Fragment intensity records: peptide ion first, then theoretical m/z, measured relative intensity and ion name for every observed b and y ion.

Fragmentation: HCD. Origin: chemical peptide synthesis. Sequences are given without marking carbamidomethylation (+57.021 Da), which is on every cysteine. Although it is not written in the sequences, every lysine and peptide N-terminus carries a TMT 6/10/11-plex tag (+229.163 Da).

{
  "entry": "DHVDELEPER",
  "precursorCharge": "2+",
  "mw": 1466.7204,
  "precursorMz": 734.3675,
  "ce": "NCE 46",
  "mz": [175.12, 304.16, 345.20, 401.21, 413.20, 469.74, 482.26, 530.26, 581.32, 643.34, 696.35, 772.38, 825.39, 887.41, 938.48, 986.48, 1067.52, 1123.54],
  "intensity": [98, 5, 100, 79, 14, 1, 73, 5, 16, 14, 53, 25, 25, 7, 3, 5, 2, 10],
  "label": ["y1", "y2", "b1", "y3", "b5^2+", "b6^2+", "b2", "y4", "b3", "y5", "b4", "y6", "b5", "y7", "b6", "y8", "b7", "y9"]
}

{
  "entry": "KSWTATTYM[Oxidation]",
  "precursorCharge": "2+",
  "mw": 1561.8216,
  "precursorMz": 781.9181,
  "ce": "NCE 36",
  "mz": [166.05, 329.12, 430.16, 481.30, 516.82, 567.34, 617.86, 674.46, 699.40, 860.54, 961.59, 1032.62, 1133.67, 1234.72],
  "intensity": [65, 53, 2, 43, 69, 100, 85, 9, 16, 10, 19, 18, 14, 7],
  "label": ["y1", "y2", "y3", "b4^2+", "b5^2+", "b6^2+", "b7^2+", "b2", "b8^2+", "b3", "b4", "b5", "b6", "b7"]
}

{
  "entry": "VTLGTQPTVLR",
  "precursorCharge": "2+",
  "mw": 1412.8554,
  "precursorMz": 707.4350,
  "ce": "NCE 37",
  "mz": [175.12, 288.20, 329.24, 387.27, 430.29, 543.37, 585.37, 600.39, 701.44, 713.43, 814.48, 829.50, 871.50, 984.58, 1027.60, 1085.63, 1126.67],
  "intensity": [78, 14, 66, 7, 37, 30, 27, 24, 37, 6, 14, 85, 47, 43, 14, 100, 6],
  "label": ["y1", "y2", "b1", "y3", "b2", "b3", "y5", "b4", "b5", "y6", "y7", "b6", "y8", "y9", "b8", "y10", "b9"]
}

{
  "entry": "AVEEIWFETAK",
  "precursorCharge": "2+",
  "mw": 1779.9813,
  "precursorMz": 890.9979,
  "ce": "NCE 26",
  "mz": [301.21, 376.28, 400.28, 447.31, 529.32, 548.36, 658.36, 677.40, 771.45, 824.47, 957.52, 1010.55, 1104.59, 1123.63, 1233.64, 1252.68, 1334.68, 1381.72, 1405.72, 1480.79],
  "intensity": [36, 44, 43, 24, 39, 52, 60, 41, 100, 58, 46, 95, 29, 38, 38, 29, 15, 35, 19, 28],
  "label": ["b1", "y1", "b2", "y2", "b3", "y3", "b4", "y4", "b5", "y5", "b6", "y6", "b7", "y7", "b8", "y8", "b9", "y9", "b10", "y10"]
}

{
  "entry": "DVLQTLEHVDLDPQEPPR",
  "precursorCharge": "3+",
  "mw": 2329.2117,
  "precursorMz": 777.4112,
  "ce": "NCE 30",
  "mz": [175.12, 272.17, 345.20, 362.19, 369.22, 444.27, 498.27, 557.35, 583.32, 632.86, 651.83, 685.41, 690.37, 716.35, 723.38, 746.91, 786.46, 804.43, 838.41, 899.54, 916.98, 951.49, 981.50, 1028.58, 1066.52, 1165.58, 1302.64, 1431.69, 1607.85],
  "intensity": [4, 1, 5, 2, 36, 5, 2, 9, 60, 23, 16, 12, 37, 2, 100, 9, 16, 59, 8, 10, 2, 8, 8, 33, 25, 14, 4, 1, 1],
  "label": ["y1", "y2", "b1", "y6^2+", "y3", "b2", "y4", "b3", "b8^2+", "b9^2+", "y11^2+", "b4", "b10^2+", "y12^2+", "y6", "b11^2+", "b5", "b12^2+", "y7", "b6", "b14^2+", "y8", "b15^2+", "b7", "y9", "y10", "y11", "y12", "b12"]
}

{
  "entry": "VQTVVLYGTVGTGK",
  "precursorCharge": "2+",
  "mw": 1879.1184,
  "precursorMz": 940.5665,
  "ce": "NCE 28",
  "mz": [329.24, 376.28, 433.30, 457.30, 534.34, 558.34, 591.37, 657.41, 690.43, 756.48, 776.45, 791.48, 848.50, 869.57, 1011.57, 1032.63, 1089.65, 1124.65, 1190.70, 1223.72, 1289.77, 1322.79, 1346.79, 1423.84, 1447.84, 1504.86, 1551.89],
  "intensity": [64, 13, 31, 45, 23, 34, 78, 84, 26, 95, 3, 22, 100, 99, 80, 57, 16, 68, 17, 57, 9, 15, 8, 13, 7, 4, 23],
  "label": ["b1", "y1", "y2", "b2", "y3", "b3", "y4", "b4", "y5", "b5", "y13^2+", "y6", "y7", "b6", "y8", "b7", "b8", "y9", "b9", "y10", "b10", "y11", "b11", "y12", "b12", "b13", "y13"]
}

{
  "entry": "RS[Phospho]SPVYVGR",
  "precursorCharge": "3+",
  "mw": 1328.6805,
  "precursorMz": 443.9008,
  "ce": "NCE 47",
  "mz": [175.12, 193.64, 232.14, 277.14, 320.65, 331.21, 386.27, 418.72, 494.27, 593.34, 690.39, 777.43],
  "intensity": [66, 100, 33, 15, 2, 34, 8, 2, 46, 11, 11, 3],
  "label": ["y1", "b1^2+", "y2", "b2^2+", "b3^2+", "y3", "b1", "b5^2+", "y4", "y5", "y6", "y7"]
}

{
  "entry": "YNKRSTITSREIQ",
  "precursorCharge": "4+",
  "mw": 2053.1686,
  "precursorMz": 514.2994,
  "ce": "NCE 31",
  "mz": [147.08, 260.16, 340.88, 369.89, 403.58, 432.77, 441.27, 474.95, 503.96, 556.00, 599.01, 632.34, 636.71, 733.38, 846.47, 1034.55],
  "intensity": [100, 12, 88, 25, 25, 38, 25, 12, 12, 12, 12, 38, 12, 75, 12, 12],
  "label": ["y1", "y2", "b4^3+", "b5^3+", "b6^3+", "b3^2+", "b7^3+", "b8^3+", "b9^3+", "b10^3+", "b11^3+", "y5", "b12^3+", "y6", "y7", "y9"]
}

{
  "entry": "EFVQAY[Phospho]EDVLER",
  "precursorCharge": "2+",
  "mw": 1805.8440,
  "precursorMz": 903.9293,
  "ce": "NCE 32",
  "mz": [175.12, 304.16, 359.21, 417.25, 506.28, 516.31, 605.35, 631.34, 733.41, 804.45, 1003.41, 1047.47, 1074.45, 1176.52, 1291.54, 1301.58, 1390.61, 1448.65, 1503.70, 1632.74],
  "intensity": [79, 15, 65, 19, 60, 100, 57, 18, 34, 25, 8, 4, 13, 5, 36, 13, 11, 16, 4, 10],
  "label": ["y1", "y2", "b1", "y3", "b2", "y4", "b3", "y5", "b4", "b5", "y7", "b6", "y8", "b7", "b8", "y10", "b9", "y11", "b10", "b11"]
}

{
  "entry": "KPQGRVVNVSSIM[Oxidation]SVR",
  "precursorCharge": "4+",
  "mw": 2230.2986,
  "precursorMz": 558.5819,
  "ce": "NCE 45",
  "mz": [175.12, 274.19, 294.22, 342.56, 361.22, 375.58, 406.77, 408.60, 435.28, 446.62, 479.64, 508.25, 508.65, 513.33, 537.66, 562.87, 587.43, 612.40, 669.42, 718.96, 762.47, 805.99],
  "intensity": [100, 27, 40, 18, 26, 2, 18, 4, 12, 29, 11, 5, 22, 11, 8, 4, 23, 5, 35, 6, 8, 10],
  "label": ["y1", "y2", "b1^2+", "b5^3+", "y3", "b6^3+", "b3^2+", "b7^3+", "b4^2+", "b8^3+", "b9^3+", "y4", "b10^3+", "b5^2+", "b11^3+", "b6^2+", "b1", "b7^2+", "b8^2+", "b9^2+", "b10^2+", "b11^2+"]
}

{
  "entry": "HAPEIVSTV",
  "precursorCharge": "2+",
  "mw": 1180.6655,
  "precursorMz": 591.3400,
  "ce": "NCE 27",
  "mz": [118.09, 219.13, 306.17, 332.68, 367.23, 389.23, 405.23, 438.27, 438.76, 482.28, 532.80, 664.36, 744.41, 777.45, 876.51, 963.55],
  "intensity": [2, 28, 16, 23, 5, 100, 3, 16, 63, 24, 4, 15, 1, 29, 30, 8],
  "label": ["y1", "y2", "y3", "b4^2+", "b1", "b5^2+", "y4", "b2", "b6^2+", "b7^2+", "b8^2+", "b4", "y7", "b5", "b6", "b7"]
}

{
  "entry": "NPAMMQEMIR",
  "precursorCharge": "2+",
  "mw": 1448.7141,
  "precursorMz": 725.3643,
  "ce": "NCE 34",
  "mz": [175.12, 288.20, 344.21, 419.24, 441.27, 512.30, 548.29, 553.76, 643.34, 676.34, 774.38, 807.39, 902.44, 938.43, 1009.46, 1031.49, 1106.52, 1162.53, 1275.61],
  "intensity": [28, 3, 100, 15, 4, 13, 3, 4, 21, 4, 15, 8, 7, 10, 5, 24, 78, 12, 7],
  "label": ["y1", "y2", "b1", "y3", "b2", "b3", "y4", "y9^2+", "b4", "y5", "b5", "y6", "b6", "y7", "y8", "b7", "y9", "b8", "b9"]
}